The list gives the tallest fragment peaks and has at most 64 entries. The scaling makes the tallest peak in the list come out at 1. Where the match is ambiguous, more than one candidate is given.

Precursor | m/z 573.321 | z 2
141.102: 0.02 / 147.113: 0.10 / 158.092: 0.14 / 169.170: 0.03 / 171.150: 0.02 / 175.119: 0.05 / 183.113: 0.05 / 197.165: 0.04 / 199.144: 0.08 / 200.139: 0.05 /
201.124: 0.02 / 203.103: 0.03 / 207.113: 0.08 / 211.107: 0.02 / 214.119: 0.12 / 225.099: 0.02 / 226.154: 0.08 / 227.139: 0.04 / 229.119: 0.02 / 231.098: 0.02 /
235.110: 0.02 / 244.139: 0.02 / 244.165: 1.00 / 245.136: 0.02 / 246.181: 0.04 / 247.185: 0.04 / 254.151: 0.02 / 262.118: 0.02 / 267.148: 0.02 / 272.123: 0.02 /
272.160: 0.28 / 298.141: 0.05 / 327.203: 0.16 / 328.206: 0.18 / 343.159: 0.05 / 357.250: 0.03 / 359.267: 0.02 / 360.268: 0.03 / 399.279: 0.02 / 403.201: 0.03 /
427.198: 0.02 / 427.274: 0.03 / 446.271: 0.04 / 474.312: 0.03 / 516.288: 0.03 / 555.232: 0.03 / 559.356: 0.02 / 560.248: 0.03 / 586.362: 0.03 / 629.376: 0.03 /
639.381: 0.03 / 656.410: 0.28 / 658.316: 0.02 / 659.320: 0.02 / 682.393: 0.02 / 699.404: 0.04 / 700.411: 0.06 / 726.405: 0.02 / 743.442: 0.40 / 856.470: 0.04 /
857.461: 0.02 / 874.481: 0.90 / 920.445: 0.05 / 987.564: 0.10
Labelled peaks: 175.119 = y1, 446.271 = y4, 559.356 = y5, 656.410 = y6, 743.442 = y7, 874.481 = y8, 987.564 = y9, 272.160 = b2, 403.201 = b3, 158.092 = y1-NH3, 639.381 = y6-NH3, 856.470 = y8-H2O, 857.461 = y8-NH3, 254.151 = b2-H2O, 244.165 = a2
First choice: [Carbamidomethyl]-TLMSPLGITR
Est. probability: 0.75
Also possible: other (0.25)
Precursor neutral mass: 1144.627 Da

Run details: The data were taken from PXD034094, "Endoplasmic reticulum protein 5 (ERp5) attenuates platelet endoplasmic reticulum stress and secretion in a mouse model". Organism: Mus musculus. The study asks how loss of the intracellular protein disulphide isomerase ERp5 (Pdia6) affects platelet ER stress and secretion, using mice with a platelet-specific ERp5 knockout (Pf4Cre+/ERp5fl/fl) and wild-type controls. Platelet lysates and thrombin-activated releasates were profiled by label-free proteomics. Conditions of this sample: genotype: wild type; material: platelet releasate; treatment: thrombin 0.5 U/ml; time: 5 min; sex: male. Proteolysis: trypsin. Run on Q Exactive HF, fragmented with HCD.